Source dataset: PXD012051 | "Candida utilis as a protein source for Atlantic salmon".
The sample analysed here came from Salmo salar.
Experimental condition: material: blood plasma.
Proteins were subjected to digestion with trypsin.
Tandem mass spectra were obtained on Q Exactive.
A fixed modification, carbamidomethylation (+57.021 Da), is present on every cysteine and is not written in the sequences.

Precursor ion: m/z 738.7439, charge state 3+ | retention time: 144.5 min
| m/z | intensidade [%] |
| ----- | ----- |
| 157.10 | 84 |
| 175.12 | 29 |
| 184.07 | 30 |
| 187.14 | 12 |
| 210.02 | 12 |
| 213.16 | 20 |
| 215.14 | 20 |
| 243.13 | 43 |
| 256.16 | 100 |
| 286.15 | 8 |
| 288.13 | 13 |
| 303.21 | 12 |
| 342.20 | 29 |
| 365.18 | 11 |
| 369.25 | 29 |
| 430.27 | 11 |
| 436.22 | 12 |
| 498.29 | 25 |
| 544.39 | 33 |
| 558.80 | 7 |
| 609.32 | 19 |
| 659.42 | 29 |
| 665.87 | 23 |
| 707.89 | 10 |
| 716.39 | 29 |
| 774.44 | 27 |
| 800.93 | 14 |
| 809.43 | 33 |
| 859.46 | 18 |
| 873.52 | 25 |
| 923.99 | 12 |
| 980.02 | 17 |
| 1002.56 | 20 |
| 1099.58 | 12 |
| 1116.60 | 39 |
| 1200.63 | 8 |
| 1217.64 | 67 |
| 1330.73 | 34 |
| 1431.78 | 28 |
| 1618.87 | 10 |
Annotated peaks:
175.12,y1
303.21,y2
544.39,y4
659.42,y5
774.44,y6
873.52,y7
1002.56,y8
1116.60,y9
558.80,y9^2+
1217.64,y10
609.32,y10^2+
1330.73,y11
665.87,y11^2+
1431.78,y12
716.39,y12^2+
809.43,y13^2+
980.02,y16^2+
157.10,b1
256.16,b2
369.25,b3
498.29,b4
1099.58,y9-NH3
1200.63,y10-NH3
707.89,y12-NH3^2+
800.93,y13-NH3^2+
187.14,int(TL-CO)
213.16,int(VL)
215.14,int(TL)
243.13,int(LE)
286.15,int(VW)
288.13,int(WT)
342.20,int(VLE)
Candidate peptides:
#1 (carb)-LVLEVWTLTNEVDDLKKR 0.90
Explained intensity: 89%; Backbone bonds with an ion: 16 of 17; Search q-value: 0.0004; Stretches of unproven order: L15-K16